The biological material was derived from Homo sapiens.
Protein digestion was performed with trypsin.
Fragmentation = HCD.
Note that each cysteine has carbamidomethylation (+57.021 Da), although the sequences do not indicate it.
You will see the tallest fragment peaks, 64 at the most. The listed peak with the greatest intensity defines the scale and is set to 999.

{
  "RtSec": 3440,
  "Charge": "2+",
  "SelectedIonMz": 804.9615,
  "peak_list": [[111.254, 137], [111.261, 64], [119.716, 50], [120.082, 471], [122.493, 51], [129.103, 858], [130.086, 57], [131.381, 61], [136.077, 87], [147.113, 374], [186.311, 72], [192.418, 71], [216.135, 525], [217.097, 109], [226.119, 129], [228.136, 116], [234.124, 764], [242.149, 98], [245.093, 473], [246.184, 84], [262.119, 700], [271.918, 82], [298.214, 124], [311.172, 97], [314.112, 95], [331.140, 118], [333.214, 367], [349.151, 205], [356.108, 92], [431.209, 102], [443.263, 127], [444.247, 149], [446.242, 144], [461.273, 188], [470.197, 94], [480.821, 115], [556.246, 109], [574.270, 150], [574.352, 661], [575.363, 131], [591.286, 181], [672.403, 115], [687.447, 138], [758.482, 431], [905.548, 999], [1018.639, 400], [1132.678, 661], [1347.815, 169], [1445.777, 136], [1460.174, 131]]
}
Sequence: NFSKNIFAILQSVK (very high, 99%)
Modifications: none | Elemental formula: C75H121N19O20 | Calculated monoisotopic mass: 1607.9035 Da | Precursor error: +3.1 ppm | Backbone bonds with an ion: 12 of 13 | Protein: Parafibromin (CDC73, Q6P1J9) | Taxon: Homo sapiens | Neutral mass: 1607.908 Da
Fragment matches: imm. F (120.08), y1-H2O (129.10), y1-NH3 (130.09), y1 (147.11), int SK (216.14), int NI (228.14), a2 (234.12), int LQ (242.15), b2-NH3 (245.09), y2 (246.18), b2 (262.12), int AIL (298.21), b3-H2O (331.14), y3 (333.21), b3 (349.15), y4-H2O (443.26), y4-NH3 (444.25), int NIFA (446.24), y4 (461.27), b5-NH3 (574.27), y5 (574.35), b5 (591.29), y6 (687.45), y7 (758.48), y8 (905.55), y9 (1018.64), y10 (1132.68), y12 (1347.82), b13-NH3 (1445.78)